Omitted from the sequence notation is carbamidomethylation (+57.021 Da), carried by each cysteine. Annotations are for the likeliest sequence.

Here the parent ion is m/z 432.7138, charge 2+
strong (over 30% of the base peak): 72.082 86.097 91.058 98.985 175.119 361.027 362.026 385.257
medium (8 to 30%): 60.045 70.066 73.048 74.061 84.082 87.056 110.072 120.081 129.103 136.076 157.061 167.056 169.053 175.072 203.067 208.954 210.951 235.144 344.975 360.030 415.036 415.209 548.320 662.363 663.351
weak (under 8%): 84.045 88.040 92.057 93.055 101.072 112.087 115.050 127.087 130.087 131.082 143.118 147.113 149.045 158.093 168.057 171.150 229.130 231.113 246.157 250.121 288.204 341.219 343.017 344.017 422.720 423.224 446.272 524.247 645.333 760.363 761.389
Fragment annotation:
- 175.119: y1 +R
- 288.204: y2 +L
- 385.257: y3 +P
- 548.320: y4 +Y
- 662.363: y5 +N
- 203.067: b2 +SD
- 158.093: y1-NH3
- 645.333: y5-NH3
- 760.363: y6-NH3
- 60.045: a1
- 175.072: a2
- 70.066: immonium P
- 86.097: immonium L/I
- 87.056: immonium N
- 88.040: immonium D
- 112.087: immonium R-NH3
- 136.076: immonium Y
Putative peptide: SDNYPLR (0.98)
Modifications: none; Molecular formula: C37H57N11O13; Theoretical neutral mass: 863.4137 Da; Error: -0.8 ppm; Bonds covered: 5 of 6; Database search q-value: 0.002; Source protein: Co-chaperone protein DjlA (djlA, A0A427KML0); Protein positions: 106-112; Measured neutral mass: 863.413 Da

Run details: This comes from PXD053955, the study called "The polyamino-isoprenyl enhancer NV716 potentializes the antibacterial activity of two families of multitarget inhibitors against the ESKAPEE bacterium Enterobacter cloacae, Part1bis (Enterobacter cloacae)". Source organism: Enterobacter cloacae. Recorded for this sample: strain: ATCC 23355; material: cell lysate; extract: streptavidin enrichment of click-labelled proteins. Digestion enzyme: trypsin. For these measurements the instrument was Q Exactive Plus. Fragment peaks have been charge-reduced to 1+ wherever their charge could be determined.